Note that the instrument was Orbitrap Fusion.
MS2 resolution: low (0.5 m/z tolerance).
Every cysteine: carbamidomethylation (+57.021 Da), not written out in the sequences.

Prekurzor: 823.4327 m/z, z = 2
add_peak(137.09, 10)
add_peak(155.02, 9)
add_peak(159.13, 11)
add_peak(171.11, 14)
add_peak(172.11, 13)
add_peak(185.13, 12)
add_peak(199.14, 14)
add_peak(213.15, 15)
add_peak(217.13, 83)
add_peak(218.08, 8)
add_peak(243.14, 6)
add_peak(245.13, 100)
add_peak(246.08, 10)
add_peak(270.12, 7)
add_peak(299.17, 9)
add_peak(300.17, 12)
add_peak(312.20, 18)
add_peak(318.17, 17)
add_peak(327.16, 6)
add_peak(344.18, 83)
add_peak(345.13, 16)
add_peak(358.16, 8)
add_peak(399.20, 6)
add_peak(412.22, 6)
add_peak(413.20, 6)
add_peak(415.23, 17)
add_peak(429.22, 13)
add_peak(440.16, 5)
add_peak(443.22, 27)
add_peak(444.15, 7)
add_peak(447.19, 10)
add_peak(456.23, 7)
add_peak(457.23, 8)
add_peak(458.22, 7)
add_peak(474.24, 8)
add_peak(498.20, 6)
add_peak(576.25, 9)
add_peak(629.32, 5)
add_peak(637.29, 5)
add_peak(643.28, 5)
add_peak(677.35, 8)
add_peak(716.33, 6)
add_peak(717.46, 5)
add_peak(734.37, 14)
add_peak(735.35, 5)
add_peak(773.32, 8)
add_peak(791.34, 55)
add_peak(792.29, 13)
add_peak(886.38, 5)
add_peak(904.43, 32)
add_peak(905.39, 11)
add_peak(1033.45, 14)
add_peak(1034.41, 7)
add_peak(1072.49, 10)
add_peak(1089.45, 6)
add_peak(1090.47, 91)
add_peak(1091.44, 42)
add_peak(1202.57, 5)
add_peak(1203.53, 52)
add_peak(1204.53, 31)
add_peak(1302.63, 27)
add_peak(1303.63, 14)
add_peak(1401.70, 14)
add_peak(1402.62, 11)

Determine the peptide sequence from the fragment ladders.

The precursor, m/z 823.4327 with charge state 2+, has neutral mass 1644.851 Da.

y fragments, read from the C-terminus, starting with one water and one proton (19.018):
y ion 155.02: +136.00 = residues not identified by this step
y ion 318.17: +163.15 = Y
y ion 447.19: +129.02 = E
y ion 576.25: +129.06 = E
y ion 677.35: +101.10 = T
y ion 734.37: +57.02 = G
y ion 791.34: +56.97 = G
y ion 904.43: +113.09 = L/I
y ion 1033.45: +129.02 = E
y ion 1090.47: +57.02 = G
y ion 1203.53: +113.06 = L/I
y ion 1302.63: +99.10 = V
y ion 1401.70: +99.07 = V
How far from the last y ion to MH+? 244.16 = perhaps D + E, or F + P, or L/I + M, or M(+15.99) + P (order unknown)

The b series goes from the N-terminus, and its starting value is a proton (1.007):
b2 245.13: +244.12 = perhaps D + E, or F + P, or L/I + M, or M(+15.99) + P (order unknown)
b3 344.18: +99.05 = V
b4 443.22: +99.04 = V

These steps get as far as [244.12 Da]VVLGELGGTEEY[136.00 Da], leaving the gaps open. Mass does not tell L from I, so L stands for either.

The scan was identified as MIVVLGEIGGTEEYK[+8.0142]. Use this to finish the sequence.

- MI: calculated 244.125, observed 244.12
- K[+8.0142]: calculated 136.109, observed 136.00
The whole peptide comes to 1644.852 Da, against 1644.851 measured.

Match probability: 0.99
What each peak is: y1-H2O (137.09), y1 (155.02), a2 (217.13), b2 (245.13), y2-H2O (300.17), y2 (318.17), b3-NH3 (327.16), b3 (344.18), a4 (415.23), y3-H2O (429.22), b4 (443.22), b4 iso1 (444.15), y3 (447.19), y4 (576.25), y5 (677.35), y6-H2O (716.33), y6 (734.37), y6 iso1 (735.35), y7-H2O (773.32), y7 (791.34), y7 iso1 (792.29), y8-H2O (886.38), y8 (904.43), y8 iso1 (905.39), y9 (1033.45), y9 iso1 (1034.41), y10-H2O (1072.49), y10 (1090.47), y10 iso1 (1091.44), y11 (1203.53), y11 iso1 (1204.53), y12 (1302.63), y12 iso1 (1303.63), y13 (1401.70), y13 iso1 (1402.62)